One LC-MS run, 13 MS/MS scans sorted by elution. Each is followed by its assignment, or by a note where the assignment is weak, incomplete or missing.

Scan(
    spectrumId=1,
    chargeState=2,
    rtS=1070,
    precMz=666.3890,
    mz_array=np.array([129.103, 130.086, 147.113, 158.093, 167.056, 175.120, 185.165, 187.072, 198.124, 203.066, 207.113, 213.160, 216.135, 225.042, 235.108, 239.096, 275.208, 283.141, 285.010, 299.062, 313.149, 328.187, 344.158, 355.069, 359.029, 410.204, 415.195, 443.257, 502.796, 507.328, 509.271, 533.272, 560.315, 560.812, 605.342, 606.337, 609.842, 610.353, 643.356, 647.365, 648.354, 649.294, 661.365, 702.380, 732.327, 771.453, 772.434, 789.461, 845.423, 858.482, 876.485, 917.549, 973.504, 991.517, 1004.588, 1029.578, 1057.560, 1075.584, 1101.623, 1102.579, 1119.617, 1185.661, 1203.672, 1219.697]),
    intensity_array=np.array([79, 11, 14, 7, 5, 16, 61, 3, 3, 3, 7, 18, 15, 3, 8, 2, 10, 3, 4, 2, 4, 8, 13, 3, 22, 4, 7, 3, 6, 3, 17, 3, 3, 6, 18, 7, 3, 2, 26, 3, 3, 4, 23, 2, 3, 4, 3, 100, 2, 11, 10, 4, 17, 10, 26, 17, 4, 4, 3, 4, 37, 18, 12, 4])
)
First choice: no confident match

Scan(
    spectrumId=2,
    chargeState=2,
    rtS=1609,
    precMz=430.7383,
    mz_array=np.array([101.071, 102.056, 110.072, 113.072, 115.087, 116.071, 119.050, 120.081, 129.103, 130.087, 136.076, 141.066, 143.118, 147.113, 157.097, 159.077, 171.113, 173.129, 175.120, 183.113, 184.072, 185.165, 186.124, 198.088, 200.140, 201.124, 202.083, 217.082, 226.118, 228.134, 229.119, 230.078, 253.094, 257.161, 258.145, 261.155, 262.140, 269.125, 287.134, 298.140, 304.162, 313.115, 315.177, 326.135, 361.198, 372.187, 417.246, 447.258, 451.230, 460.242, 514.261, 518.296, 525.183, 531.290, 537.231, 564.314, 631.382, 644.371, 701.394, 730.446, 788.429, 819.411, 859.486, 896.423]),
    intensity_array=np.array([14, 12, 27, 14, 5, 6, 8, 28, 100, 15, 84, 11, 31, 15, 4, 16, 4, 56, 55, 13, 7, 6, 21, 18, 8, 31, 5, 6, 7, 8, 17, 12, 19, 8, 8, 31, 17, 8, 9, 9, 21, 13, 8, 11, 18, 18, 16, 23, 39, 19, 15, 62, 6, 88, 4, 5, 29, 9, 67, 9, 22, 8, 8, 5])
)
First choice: ASGINIER picked at isotope +1, 0.99
Modified residues: none; Formula: C35H62N12O13; Calculated monoisotopic mass: 858.4559 Da
Peak assignments: 102.056: imm E, 141.066: b2-H2O, 159.077: b2, 175.120: y1, 198.088: b3-H2O, 258.145: internal SGI, 287.134: y2-NH3, 304.162: y2, 372.187: internal SGIN, 417.246: y3, 514.261: y4-NH3, 531.290: y4, 644.371: y5, 701.394: y6, 788.429: y7

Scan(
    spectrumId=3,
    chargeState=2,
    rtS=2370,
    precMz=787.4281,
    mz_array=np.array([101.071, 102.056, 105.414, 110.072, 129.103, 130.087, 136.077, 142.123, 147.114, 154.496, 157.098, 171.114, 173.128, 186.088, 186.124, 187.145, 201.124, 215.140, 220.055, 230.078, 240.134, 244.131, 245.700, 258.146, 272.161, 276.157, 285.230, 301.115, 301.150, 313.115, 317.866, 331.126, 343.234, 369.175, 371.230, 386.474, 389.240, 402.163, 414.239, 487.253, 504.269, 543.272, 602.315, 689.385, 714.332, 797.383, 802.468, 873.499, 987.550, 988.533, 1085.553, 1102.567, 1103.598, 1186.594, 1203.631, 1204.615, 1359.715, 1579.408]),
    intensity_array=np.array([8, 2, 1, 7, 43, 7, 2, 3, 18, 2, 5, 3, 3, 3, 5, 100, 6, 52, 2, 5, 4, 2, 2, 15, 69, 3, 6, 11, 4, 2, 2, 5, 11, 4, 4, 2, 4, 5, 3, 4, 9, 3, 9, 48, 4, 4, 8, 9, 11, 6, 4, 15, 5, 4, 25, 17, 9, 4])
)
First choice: TLGVTNN[+0.9840]AIGKDIEK, 0.75 or TLGVTN[+0.9840]NAIGKDIEK, 0.25
Too few site-determining ions to place the modification firmly.
Peak assignments (first sequence): 102.056: imm E, 129.103: y1-H2O, 130.087: y1-NH3, 147.114: y1, 157.098: internal GV, 171.114: internal LG, 173.128: internal VT-CO, 186.124: internal GK, 187.145: a2, 201.124: internal VT, 215.140: b2, 230.078: internal NN[+0.9840], 244.131: internal KD, 258.146: y2-H2O, 272.161: b3, 276.157: y2, 301.115: internal NN[+0.9840]A, 301.150: internal GKD, 313.115: internal TNN[+0.9840]-H2O, 331.126: internal TNN[+0.9840], 343.234: a4, 371.230: b4, 389.240: y3, 402.163: internal TNN[+0.9840]A, 414.239: internal IGKD, 504.269: y4, 543.272: y10-NH3++, 602.315: y11++, 689.385: y6, 802.468: y7, 873.499: y8, 988.533: y9, 1085.553: y10-NH3, 1102.567: y10, 1186.594: y11-NH3, 1203.631: y11, 1359.715: y13

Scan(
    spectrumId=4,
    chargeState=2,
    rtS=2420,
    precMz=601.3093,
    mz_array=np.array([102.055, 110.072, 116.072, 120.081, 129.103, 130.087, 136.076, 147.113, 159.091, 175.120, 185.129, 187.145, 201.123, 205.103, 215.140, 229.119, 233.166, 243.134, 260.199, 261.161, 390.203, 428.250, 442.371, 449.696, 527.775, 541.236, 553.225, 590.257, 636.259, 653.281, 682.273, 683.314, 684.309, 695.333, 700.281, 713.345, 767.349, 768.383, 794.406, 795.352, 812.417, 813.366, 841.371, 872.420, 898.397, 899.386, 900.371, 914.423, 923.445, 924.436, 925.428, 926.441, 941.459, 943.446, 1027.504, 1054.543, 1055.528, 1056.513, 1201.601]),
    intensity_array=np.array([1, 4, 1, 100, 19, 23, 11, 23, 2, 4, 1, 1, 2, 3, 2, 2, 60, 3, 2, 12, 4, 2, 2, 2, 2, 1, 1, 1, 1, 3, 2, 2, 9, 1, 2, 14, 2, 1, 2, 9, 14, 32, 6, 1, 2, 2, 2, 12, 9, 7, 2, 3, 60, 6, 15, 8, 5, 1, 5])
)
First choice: FIEVSNETIK and a sodium ion in place of a proton (+21.982 Da), position not fixed by the fragments, 0.90
Peak assignments: 102.055: imm E, 120.081: imm F, 129.103: y1-H2O, 130.087: y1-NH3, 147.113: y1, 187.145: internal TI-CO, 201.123: internal EV-CO, 215.140: internal TI, 229.119: internal EV, 233.166: a2, 243.134: internal IE, 260.199: y2, 261.161: b2, 390.203: b3, 527.775: y9++, 695.333: y6-H2O, 713.345: y6, 794.406: y7-H2O, 812.417: y7, 841.371: b7, 923.445: y8-H2O, 924.436: y8-NH3, 941.459: y8, 1054.543: y9

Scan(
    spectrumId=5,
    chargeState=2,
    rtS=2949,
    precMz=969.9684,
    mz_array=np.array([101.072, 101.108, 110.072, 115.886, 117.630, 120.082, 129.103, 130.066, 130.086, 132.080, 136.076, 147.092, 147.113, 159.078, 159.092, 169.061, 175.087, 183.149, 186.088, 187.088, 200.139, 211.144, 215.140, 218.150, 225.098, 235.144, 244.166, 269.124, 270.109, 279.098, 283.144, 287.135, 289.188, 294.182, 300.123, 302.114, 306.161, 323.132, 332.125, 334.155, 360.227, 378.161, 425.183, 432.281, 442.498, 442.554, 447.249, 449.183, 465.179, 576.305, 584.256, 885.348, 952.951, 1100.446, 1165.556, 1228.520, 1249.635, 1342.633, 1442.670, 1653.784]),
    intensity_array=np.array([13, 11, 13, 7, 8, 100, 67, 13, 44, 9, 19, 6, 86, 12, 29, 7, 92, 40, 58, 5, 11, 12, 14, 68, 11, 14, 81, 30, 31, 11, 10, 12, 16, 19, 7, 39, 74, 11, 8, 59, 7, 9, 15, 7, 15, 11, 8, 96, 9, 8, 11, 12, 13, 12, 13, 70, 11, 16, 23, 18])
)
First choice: QGTPITITIEGDDESAAAK + a sodium ion in place of a proton (+21.982 Da) (site open), 0.90
Peak assignments: 101.072: a1, 101.108: imm K, 129.103: y1-H2O, 130.086: y1-NH3, 147.113: y1, 169.061: b2-NH3, 186.088: b2, 200.139: y2-H2O, 218.150: y2, 269.124: b3-H2O, 270.109: b3-NH3, 287.135: b3, 289.188: y3, 360.227: y4, 447.249: y5, 576.305: y6, 885.348: y9, 1228.520: y12, 1442.670: y14

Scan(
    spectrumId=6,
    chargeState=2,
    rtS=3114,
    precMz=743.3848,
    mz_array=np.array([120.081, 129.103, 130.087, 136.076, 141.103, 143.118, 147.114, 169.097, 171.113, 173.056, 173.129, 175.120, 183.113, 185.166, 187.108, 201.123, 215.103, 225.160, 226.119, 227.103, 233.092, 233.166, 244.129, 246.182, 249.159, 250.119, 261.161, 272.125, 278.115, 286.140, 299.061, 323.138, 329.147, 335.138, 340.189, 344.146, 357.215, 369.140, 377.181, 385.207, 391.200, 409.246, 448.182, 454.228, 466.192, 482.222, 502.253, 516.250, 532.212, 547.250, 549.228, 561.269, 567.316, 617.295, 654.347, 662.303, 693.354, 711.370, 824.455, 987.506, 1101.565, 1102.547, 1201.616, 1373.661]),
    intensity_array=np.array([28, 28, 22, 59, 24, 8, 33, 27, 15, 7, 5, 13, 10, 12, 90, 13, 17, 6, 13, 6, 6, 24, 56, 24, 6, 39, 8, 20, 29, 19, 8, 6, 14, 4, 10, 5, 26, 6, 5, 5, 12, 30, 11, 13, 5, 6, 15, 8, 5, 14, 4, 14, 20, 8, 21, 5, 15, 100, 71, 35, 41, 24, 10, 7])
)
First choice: IGN[+0.9840]VNYLGSGTYVK, 0.98
Modified residues: deamidation on N3; Formula: C67H104N16O22; Calculated monoisotopic mass: 1484.7511 Da
Peak assignments: 129.103: y1-H2O, 130.087: y1-NH3, 136.076: imm Y, 143.118: a2, 147.114: y1, 171.113: b2, 173.056: internal GN[+0.9840], 187.108: internal N[+0.9840]V-CO, 215.103: internal N[+0.9840]V, 246.182: y2, 250.119: internal NY-CO, 272.125: internal GN[+0.9840]V, 278.115: internal NY, 286.140: b3, 329.147: internal N[+0.9840]VN, 357.215: a4, 377.181: internal VNY, 385.207: b4, 391.200: internal NYL, 409.246: y3, 482.222: b5-NH3, 567.316: y5, 654.347: y6, 693.354: y7-H2O, 711.370: y7, 824.455: y8, 1101.565: y10

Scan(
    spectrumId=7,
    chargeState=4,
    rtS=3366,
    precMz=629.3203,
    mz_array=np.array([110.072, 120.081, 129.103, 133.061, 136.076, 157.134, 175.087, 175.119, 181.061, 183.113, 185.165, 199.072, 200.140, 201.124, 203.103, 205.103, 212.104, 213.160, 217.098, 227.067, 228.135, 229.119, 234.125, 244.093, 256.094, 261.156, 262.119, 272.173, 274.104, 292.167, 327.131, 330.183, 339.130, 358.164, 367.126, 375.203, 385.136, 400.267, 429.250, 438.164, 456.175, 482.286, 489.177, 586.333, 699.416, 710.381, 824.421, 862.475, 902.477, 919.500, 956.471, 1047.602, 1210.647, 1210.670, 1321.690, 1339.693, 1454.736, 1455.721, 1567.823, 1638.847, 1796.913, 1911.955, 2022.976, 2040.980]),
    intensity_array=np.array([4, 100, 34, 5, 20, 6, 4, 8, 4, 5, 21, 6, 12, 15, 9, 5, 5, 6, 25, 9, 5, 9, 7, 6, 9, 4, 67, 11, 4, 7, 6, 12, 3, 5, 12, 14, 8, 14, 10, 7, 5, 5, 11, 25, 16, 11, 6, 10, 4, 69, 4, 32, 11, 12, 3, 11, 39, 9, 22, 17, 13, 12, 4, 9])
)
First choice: FNLVEN[+0.9840]GTAIDEYKGYLGEKPR, 0.95
Modified residues: deamidation on N6; Formula: C113H172N28O37; Calculated monoisotopic mass: 2513.2438 Da
Peak assignments: 120.081: imm F, 136.076: imm Y, 175.119: y1, 185.165: internal LV-CO, 200.140: internal NL-CO, 201.124: internal VE-CO, 213.160: internal LV, 228.135: internal NL, 229.119: internal VE, 234.125: a2, 256.094: internal N[+0.9840]GT-H2O, 262.119: b2, 272.173: y2, 274.104: internal N[+0.9840]GT, 292.167: internal YK, 358.164: internal IDE, 375.203: b3, 400.267: y3, 586.333: y5, 699.416: y6, 862.475: y7, 902.477: y8-NH3, 919.500: y8, 956.471: y17++, 1047.602: y9, 1210.647: y10, 1321.690: y11-H2O, 1339.693: y11, 1454.736: y12, 1567.823: y13, 1638.847: y14, 1796.913: y16, 1911.955: y17, 2022.976: y18-H2O, 2040.980: y18

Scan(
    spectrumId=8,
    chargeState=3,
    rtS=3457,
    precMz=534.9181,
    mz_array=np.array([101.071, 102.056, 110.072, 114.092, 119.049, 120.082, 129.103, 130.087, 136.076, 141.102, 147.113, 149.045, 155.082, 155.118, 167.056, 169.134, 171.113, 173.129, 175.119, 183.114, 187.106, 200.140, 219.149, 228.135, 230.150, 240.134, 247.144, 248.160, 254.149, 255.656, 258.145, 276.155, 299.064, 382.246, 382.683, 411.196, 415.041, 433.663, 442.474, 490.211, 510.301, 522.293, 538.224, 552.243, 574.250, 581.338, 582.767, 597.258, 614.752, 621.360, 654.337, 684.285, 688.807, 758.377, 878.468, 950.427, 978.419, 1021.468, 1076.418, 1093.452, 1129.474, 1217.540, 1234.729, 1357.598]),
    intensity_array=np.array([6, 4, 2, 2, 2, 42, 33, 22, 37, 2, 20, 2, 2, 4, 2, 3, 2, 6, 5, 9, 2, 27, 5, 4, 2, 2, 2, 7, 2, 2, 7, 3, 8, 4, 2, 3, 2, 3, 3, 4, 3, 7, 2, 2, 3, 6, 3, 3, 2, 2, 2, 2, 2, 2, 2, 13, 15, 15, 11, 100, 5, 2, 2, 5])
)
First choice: NLLDGLQGEDVYTK + a calcium ion in place of two protons (+37.947 Da) (site open), 0.35
Peak assignments: 101.071: imm Q, 129.103: y1-H2O, 130.087: y1-NH3, 136.076: imm Y, 147.113: y1, 171.113: internal GL, 200.140: a2, 228.135: b2, 230.150: y2-H2O, 248.160: y2, 510.301: y4, 574.250: y10++, 950.427: a9, 978.419: b9, 1076.418: b10-NH3, 1093.452: b10, 1129.474: y10-H2O, 1357.598: y12-H2O

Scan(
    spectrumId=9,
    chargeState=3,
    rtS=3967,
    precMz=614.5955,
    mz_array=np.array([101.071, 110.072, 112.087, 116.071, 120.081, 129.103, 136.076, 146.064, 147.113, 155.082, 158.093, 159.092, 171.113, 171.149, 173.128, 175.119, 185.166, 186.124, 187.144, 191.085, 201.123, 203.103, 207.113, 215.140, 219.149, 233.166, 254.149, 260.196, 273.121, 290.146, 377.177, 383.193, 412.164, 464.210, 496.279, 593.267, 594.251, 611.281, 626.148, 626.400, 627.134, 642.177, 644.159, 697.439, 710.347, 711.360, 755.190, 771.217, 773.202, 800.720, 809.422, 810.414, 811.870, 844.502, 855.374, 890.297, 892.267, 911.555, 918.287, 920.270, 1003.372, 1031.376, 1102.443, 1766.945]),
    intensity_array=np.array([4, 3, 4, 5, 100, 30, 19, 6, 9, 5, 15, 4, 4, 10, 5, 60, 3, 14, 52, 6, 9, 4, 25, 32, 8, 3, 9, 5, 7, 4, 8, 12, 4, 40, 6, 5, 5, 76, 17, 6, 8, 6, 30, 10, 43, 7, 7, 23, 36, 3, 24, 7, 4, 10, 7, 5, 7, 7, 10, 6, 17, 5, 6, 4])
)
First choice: MSNDGDEFIVVFSSDR + an aluminium ion in place of three protons (+23.958 Da) (site open), 0.90
Peak assignments: 112.087: imm R-NH3, 120.081: imm F, 158.093: y1-NH3, 175.119: y1, 191.085: a2, 273.121: y2-NH3, 290.146: y2, 377.177: y3, 464.210: y4, 593.267: y5-H2O, 594.251: y5-NH3, 611.281: y5, 626.148: b6-H2O, 627.134: b6-NH3, 644.159: b6, 710.347: y6, 755.190: b7-H2O, 773.202: b7, 809.422: y7, 920.270: b8

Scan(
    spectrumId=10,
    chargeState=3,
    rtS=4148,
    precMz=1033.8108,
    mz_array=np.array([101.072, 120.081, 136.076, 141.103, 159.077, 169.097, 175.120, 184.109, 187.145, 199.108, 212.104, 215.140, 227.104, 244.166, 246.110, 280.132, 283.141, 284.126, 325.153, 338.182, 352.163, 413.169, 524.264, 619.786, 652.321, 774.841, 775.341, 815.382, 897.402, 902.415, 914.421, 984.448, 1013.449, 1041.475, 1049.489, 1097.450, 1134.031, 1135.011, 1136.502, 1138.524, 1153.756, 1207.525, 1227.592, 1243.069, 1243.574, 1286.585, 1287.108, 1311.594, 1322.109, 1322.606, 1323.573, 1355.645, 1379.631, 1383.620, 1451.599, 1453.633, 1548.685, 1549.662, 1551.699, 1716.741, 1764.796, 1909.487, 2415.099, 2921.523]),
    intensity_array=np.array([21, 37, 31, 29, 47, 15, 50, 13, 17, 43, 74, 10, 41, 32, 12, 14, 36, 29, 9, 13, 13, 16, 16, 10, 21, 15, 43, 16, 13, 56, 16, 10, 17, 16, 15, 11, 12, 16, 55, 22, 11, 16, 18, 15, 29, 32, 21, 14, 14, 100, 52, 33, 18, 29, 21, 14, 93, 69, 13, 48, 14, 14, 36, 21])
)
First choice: none found

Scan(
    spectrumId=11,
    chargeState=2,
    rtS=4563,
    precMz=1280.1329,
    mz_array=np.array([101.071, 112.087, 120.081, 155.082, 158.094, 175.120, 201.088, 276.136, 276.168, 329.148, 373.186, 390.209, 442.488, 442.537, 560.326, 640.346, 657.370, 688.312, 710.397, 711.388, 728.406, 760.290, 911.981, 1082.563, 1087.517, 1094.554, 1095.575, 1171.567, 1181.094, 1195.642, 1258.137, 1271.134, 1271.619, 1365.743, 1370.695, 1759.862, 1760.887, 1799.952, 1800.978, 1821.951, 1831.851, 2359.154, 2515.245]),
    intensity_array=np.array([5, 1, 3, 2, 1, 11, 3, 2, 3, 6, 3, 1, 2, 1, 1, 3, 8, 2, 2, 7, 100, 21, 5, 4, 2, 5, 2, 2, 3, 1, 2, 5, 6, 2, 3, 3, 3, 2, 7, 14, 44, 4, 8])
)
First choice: AEQFFDSTFVGILPAADAPGINTR + a sodium ion in place of a proton (+21.982 Da) (site open), 0.90
Peak assignments: 101.071: imm Q, 112.087: imm R-NH3, 120.081: imm F, 155.082: internal PG, 158.094: y1-NH3, 175.120: y1, 201.088: b2, 276.136: internal QF, 276.168: y2, 329.148: b3, 373.186: y3-NH3, 390.209: y3, 560.326: y5, 640.346: y6-NH3, 657.370: y6, 710.397: y7-H2O, 711.388: y7-NH3, 728.406: y7, 760.290: b6, 1082.563: y11, 1171.567: y22-NH3++, 1195.642: y12, 1271.134: precursor-H2O++, 1271.619: precursor-NH3++, 1365.743: y14, 1799.952: y18, 1831.851: b17, 2359.154: y22

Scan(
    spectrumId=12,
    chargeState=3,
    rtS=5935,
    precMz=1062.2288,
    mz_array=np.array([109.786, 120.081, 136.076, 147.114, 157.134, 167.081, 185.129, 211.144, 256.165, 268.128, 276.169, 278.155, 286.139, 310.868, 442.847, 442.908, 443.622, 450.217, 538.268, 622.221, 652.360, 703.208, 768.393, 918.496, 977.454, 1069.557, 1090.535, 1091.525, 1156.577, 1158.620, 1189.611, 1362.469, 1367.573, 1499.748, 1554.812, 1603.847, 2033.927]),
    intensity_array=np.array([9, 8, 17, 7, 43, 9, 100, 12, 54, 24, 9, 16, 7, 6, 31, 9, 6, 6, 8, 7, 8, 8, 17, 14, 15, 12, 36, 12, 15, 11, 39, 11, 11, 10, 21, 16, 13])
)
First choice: IAALQDDDILVLAGSIPSTLSSTLYVDIMK with a sodium ion in place of a proton (+21.982 Da) (unlocalised), 0.40
Peak assignments: 136.076: imm Y, 147.114: y1, 157.134: a2, 185.129: b2, 211.144: internal IP, 256.165: b3, 268.128: internal PST-H2O, 278.155: y2, 286.139: internal PST, 768.393: y6, 977.454: b9, 1069.557: y9, 1090.535: b10, 1156.577: y10, 1189.611: b11, 1499.748: b15-H2O, 1554.812: y14

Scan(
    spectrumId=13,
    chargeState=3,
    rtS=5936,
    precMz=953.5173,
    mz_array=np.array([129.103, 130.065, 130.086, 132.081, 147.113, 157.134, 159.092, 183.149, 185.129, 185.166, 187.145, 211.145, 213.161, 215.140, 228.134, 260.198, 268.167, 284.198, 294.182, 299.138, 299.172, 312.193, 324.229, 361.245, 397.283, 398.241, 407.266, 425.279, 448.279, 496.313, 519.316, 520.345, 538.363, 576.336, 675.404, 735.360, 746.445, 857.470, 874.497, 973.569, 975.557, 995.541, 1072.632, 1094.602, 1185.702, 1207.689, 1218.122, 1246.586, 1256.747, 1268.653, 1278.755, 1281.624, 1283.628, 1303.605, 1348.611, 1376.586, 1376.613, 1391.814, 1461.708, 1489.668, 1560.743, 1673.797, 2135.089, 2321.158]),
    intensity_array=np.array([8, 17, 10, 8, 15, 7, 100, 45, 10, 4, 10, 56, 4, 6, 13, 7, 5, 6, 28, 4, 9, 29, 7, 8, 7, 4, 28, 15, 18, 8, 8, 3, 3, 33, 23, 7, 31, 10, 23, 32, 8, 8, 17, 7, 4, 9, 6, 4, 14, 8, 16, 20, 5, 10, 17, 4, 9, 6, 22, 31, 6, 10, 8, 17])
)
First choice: IPLTIADANAEDGWIALVVQAVGASTIK, carrying a sodium ion in place of a proton (+21.982 Da) at an undetermined site, 0.90
Peak assignments: 129.103: y1-H2O, 130.086: y1-NH3, 147.113: y1, 157.134: internal IA-CO, 159.092: imm W, 183.149: a2, 185.129: internal IA, 185.166: internal LV-CO, 187.145: internal LT-CO, 211.145: b2, 213.161: internal LV, 215.140: internal LT, 228.134: internal VQ, 260.198: y2, 284.198: internal ALV, 294.182: internal PLT-H2O, 299.172: internal VQA, 312.193: internal PLT, 324.229: b3, 361.245: y3, 397.283: a4, 398.241: internal VVQA, 407.266: b4-H2O, 425.279: b4, 448.279: y4, 496.313: internal PLTIA, 519.316: y5, 520.345: b5-H2O, 538.363: b5, 576.336: y6, 675.404: y7, 746.445: y8, 857.470: y9-NH3, 874.497: y9, 973.569: y10, 1072.632: y11, 1185.702: y12, 1246.586: b12, 1256.747: y13, 1303.605: b13, 1461.708: a14, 1489.668: b14, 1673.797: b16, 2135.089: y21, 2321.158: y23

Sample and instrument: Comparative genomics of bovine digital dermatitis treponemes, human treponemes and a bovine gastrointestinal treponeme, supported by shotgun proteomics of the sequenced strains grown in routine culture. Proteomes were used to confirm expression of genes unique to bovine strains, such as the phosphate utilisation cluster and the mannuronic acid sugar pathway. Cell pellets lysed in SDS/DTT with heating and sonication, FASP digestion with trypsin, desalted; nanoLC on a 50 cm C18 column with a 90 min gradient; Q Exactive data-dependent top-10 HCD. The sample: material: cell pellet. Digestion was done with trypsin. Acquisition instrument: Q Exactive.